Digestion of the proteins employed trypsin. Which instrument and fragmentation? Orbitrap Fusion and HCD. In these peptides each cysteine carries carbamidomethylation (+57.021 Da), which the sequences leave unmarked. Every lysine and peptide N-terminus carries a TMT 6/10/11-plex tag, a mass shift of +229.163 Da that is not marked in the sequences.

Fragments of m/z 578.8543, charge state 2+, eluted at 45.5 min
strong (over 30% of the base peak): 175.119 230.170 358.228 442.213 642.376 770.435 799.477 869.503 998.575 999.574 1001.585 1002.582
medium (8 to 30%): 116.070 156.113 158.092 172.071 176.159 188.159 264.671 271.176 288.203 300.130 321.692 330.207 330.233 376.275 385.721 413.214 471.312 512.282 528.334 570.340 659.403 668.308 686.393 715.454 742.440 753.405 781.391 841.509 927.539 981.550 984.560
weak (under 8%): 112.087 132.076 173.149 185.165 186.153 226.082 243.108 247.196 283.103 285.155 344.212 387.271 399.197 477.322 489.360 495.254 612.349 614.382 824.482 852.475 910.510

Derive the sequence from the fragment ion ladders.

The neutral mass is 1155.694 Da for the 2+ precursor at m/z 578.8543.

Starting from water plus a proton (19.018), the y series reads from the C-terminus:
y1 175.119: +156.101 = R
y2 288.203: +113.084 = L/I
y3 387.271: +99.068 = V
y? 686.393: +299.122 = a gap of unknown composition
y? 799.477: +113.084 = L/I
Difference between MH+ and the last y ion: 357.22 = Q with the terminal +229.16

Take a proton (1.007) as the start and read the b series from the N-terminus:
b1 358.228: +357.221 = Q with the terminal +229.16
b2 471.312: +113.084 = L/I
b3 528.334: +57.022 = G
b4 642.376: +114.042 = N
b5 770.435: +128.059 = Q
b6 869.503: +99.068 = V
What is left from the last b ion to MH+ less water: 269.19 = a gap, perhaps L/I + R

The match is QLGNQVIR (calculated mass 1155.693 Da). The masses do not tell L from I, so that choice is not read from the ladders.

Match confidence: very high
Fragment ions: immonium R-NH3 (112.087), y1-NH3+ (158.092), y1+ (175.119), cleaved tag (230.170), y2-NH3+ (271.176), internal LGN (285.155), y2+ (288.203), internal GNQ (300.130), a1+ (330.233), b1+ (358.228), y3+ (387.271), internal GNQV (399.197), internal LGNQ (413.214), b2+ (471.312), b3+ (528.334), prec-NH3++ (570.340), y5-NH3+ (612.349), a4+ (614.382), b4+ (642.376), y6+ (686.393), a5+ (742.440), b5-NH3+ (753.405), b5+ (770.435), y7+ (799.477), a6+ (841.509), b6-NH3+ (852.475), b6+ (869.503)